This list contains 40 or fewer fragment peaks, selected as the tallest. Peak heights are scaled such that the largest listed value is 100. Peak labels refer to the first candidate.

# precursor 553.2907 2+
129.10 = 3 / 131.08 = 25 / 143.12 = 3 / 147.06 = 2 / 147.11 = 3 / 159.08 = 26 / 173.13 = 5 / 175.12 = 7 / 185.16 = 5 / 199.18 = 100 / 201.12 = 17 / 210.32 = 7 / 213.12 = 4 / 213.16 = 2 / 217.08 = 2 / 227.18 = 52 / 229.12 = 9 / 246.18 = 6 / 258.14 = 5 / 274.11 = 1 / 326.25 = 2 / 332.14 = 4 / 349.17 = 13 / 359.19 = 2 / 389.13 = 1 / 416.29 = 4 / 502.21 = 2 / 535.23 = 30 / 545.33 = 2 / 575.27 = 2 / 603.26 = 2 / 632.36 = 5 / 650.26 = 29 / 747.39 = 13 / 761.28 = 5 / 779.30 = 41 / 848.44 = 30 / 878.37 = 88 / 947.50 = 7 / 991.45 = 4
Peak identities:
147.11  y1
246.18  y2
416.29  y4
545.33  y5
632.36  y6
747.39  y7
848.44  y8
947.50  y9
159.08  b2
258.14  b3
359.19  b4
129.10  y1-H2O
131.08  a2
274.11  internal-SEG
389.13  internal-DSEG
ID: SAVTDSEGIVK
ID confidence: 0.99
Next best: none close
Mass error: +0.5 ppm
Explained intensity: 23%

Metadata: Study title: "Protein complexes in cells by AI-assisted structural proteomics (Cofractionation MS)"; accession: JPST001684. Sample source (organism): Bacillus subtilis subsp. subtilis str. 168. Sample conditions: strain: 168. Digestion of the proteins employed trypsin. The spectra were recorded on Q Exactive.